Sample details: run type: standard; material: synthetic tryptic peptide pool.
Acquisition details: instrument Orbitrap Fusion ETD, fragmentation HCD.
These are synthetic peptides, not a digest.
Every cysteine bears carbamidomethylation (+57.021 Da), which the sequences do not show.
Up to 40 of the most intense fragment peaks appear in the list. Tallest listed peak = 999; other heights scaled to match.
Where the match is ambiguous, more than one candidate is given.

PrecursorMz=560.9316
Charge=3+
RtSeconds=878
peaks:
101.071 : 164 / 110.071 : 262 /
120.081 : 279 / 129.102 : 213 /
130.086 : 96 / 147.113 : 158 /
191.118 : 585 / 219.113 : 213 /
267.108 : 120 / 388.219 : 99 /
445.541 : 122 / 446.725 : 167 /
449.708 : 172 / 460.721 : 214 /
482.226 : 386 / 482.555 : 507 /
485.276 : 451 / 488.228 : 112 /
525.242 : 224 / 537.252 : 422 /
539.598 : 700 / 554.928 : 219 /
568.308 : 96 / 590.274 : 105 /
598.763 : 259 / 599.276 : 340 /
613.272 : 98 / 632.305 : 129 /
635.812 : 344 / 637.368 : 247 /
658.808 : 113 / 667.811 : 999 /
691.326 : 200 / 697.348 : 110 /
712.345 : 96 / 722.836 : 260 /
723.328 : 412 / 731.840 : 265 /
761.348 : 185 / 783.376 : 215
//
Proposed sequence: AFQHEVAHEM[Oxidation]PPGSK
Confidence: 0.99
Share of listed intensity explained: 85%
Bonds covered: 12 of 14
Measured neutral mass: 1679.773 Da
Specificity: one end was not made by the enzyme
Residues whose order the peaks leave open: P12-S14
Annotated peaks: Imm-Q 101.071, Imm-H 110.071, Imm-F 120.081, y1-H2O 129.102, y1-NH3 130.086, y1 147.113, a2 191.118, b2 219.113, internal HE 267.108, y4 388.219, y12^3 445.541, y8^2 449.708, b8^2 460.721, y5 485.276, y13^3 488.228, b9^2 525.242, y14^3 537.252, precursor-CH4SO^3 539.598, precursor-H2O^3 554.928, y6-CH4SO 568.308, y11-H2O^2 590.274, b10^2 598.763, y11^2 599.276, b5 613.272, y6 632.305, y12-CH4SO^2 635.812, y12-H2O^2 658.808, y12^2 667.811, y7-CH4SO 697.348, b6 712.345, y13-H2O^2 722.836, y13-NH3^2 723.328, y13^2 731.840, y7 761.348, b7 783.376